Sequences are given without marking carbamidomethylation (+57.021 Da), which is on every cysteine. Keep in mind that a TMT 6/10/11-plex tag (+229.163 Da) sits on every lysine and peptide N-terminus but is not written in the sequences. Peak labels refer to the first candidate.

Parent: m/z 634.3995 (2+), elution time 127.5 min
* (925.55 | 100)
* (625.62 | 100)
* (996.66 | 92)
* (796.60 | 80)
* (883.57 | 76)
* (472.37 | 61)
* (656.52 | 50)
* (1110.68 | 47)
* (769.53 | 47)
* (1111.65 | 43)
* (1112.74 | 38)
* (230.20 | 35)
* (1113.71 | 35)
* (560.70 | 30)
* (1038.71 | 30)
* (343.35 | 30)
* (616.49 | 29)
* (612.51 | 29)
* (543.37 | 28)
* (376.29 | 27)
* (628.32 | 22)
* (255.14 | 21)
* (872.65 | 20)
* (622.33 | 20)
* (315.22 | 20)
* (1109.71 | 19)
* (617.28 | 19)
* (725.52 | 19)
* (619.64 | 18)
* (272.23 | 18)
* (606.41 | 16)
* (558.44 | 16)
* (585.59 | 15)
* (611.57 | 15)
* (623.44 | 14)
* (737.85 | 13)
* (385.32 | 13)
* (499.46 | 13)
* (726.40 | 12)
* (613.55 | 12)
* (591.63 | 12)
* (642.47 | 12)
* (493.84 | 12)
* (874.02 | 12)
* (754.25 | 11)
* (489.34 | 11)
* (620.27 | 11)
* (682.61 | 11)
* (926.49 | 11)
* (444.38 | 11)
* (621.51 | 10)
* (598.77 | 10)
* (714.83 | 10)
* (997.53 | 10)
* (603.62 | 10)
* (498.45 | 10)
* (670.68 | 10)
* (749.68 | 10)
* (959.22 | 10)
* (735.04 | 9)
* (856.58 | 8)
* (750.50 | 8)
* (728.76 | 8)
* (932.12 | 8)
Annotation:
mz,ion
255.14,y2-NH3
272.23,y2
315.22,a1
343.35,b1
385.32,y3
444.38,a2
472.37,b2
499.46,y4
543.37,b3
612.51,y5
613.55,y5 iso1
625.62,p-H2O^2
656.52,b4
725.52,y6
769.53,b5
796.60,y7
883.57,b6
925.55,y8
926.49,y8 iso1
996.66,b7
997.53,b7 iso1
Sequence: IEALLNLPR [0.99]
Mods: only the fixed ones; Matched intensity: 53%; Bonds covered: 7 of 8; Protein: Complex I assembly factor TIMMDC1, mitochondrial (TIMMDC1, Q9NPL8); Observed mass: 1266.784 Da; Order taken from the database: P8-R9

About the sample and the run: Organism(s): Homo sapiens. The digest was prepared with trypsin. Spectra were recorded on Orbitrap Fusion Lumos using CID fragmentation. Low-resolution MS/MS; allow 0.5 m/z on fragment masses.